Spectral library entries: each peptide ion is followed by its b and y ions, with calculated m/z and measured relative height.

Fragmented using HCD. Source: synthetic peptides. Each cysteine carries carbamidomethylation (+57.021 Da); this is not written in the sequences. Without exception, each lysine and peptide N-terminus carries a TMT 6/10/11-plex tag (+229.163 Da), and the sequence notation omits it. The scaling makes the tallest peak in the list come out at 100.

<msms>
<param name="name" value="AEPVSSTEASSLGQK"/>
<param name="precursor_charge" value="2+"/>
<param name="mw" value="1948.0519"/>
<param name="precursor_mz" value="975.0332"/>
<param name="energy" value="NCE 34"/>
<mz>301.207 376.276 430.250 504.334 527.303 561.356 626.371 674.440 713.403 761.472 800.435 848.504 901.483 919.541 1030.525 1048.584 1101.562 1149.631 1188.595 1275.627 1323.695 1445.732 1519.817</mz>
<i>30 31 100 6 8 19 15 6 8 5 6 7 3 9 8 2 6 3 4 3 5 3 5</i>
<ann>"b1" "y1" "b2" "y2" "b3" "y3" "b4" "y4" "b5" "y5" "b6" "y6" "b7" "y7" "b8" "y8" "b9" "y9" "b10" "b11" "y11" "b13" "y13"</ann>
</msms>

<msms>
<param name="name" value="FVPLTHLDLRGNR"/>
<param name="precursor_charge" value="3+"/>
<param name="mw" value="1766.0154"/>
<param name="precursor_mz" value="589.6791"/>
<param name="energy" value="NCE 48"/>
<mz>175.119 251.646 289.162 308.188 346.183 365.701 377.239 476.307 490.773 541.297 573.360 615.369 646.365 686.444 787.492</mz>
<i>42 3 3 35 21 2 93 100 2 3 10 5 3 12 6</i>
<ann>"y1" "y4^2" "y2" "y5^2" "y3" "y6^2" "b1" "b2" "y8^2" "y9^2" "b3" "y5" "y11^2" "b4" "b5"</ann>
</msms>

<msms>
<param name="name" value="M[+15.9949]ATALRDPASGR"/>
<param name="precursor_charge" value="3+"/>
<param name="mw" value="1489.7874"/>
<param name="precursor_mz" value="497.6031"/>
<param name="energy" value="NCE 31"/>
<mz>175.119 232.140 244.135 301.648 319.172 377.206 390.210 445.260 448.243 487.262 502.773 522.283 549.290 551.300 557.802 586.818 602.289 620.328 630.334 658.845 733.412</mz>
<i>11 2 7 2 3 2 4 4 1 100 39 3 3 1 15 4 10 8 2 6 2</i>
<ann>"y1" "y2" "y5^2" "y6^2" "y3" "b1" "y4" "b6^2" "b2" "y5" "b7^2" "y10^2" "b3" "b8^2" "y11^2" "b9^2" "y6" "b4" "b10^2" "b11^2" "b5"</ann>
</msms>

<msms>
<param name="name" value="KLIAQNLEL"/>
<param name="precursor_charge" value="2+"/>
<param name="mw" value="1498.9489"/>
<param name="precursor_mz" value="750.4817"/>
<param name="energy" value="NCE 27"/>
<mz>261.145 374.229 442.820 506.850 563.871 587.428 616.330 620.413 684.934 687.367 700.512 813.596 884.633 1012.692 1126.735 1239.819</mz>
<i>2 1 4 10 41 3 1 64 100 1 2 5 3 3 2 1</i>
<ann>"y2" "y3" "b4^2" "b5^2" "b6^2" "b1" "y5" "b7^2" "b8^2" "y6" "b2" "b3" "b4" "b5" "b6" "b7"</ann>
</msms>